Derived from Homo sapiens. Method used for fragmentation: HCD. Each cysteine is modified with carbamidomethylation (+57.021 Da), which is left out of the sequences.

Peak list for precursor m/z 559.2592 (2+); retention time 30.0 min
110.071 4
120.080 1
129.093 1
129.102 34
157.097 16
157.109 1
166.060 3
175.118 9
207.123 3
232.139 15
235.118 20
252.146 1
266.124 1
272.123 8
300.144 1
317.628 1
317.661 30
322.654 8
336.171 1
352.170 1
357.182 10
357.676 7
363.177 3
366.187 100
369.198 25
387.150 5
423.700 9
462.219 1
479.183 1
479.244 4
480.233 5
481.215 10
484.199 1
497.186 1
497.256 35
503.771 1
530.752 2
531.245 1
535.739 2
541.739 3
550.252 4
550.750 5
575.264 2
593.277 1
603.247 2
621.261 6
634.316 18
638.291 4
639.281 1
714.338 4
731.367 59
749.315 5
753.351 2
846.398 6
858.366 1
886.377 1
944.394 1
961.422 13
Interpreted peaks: y6++ = 366.187, y6 = 731.367, y4 = 497.256, a2 = 129.102, y5++ = 317.661, y3 = 369.198, internal PH = 235.118, y5 = 634.316, b2 = 157.097, y2 = 232.139, y8 = 961.422, y8++ = 481.215, y7++ = 423.700, y1 = 175.118, b3 = 272.123, y6-NH3++ = 357.676, b6 = 621.261, y7 = 846.398, b4 = 387.150, prec-NH3++ = 550.750, y4-NH3 = 480.233, b7 = 749.315, imm. H = 110.071, prec-H2O++ = 550.252, y4-H2O = 479.244, y6-NH3 = 714.338, internal PHQ = 363.177, internal PH-CO = 207.123, b6-H2O = 603.247, y9++ = 530.752, b8 = 886.377, y8-NH3 = 944.394, b5 = 484.199, y1-H2O = 157.109, y3-NH3 = 352.170, internal HQ = 266.124
Peptide: GVDDPHQHGR
Confidence in the match: 99%
Theoretical neutral mass: 1116.5061 Da; Precursor error: -2.0 ppm; From protein: Cartilage acidic protein 1 (CRTAC1, Q9NQ79); Residues: 284-293; Observed mass: 1116.504 Da; Residues whose order the peaks leave open: none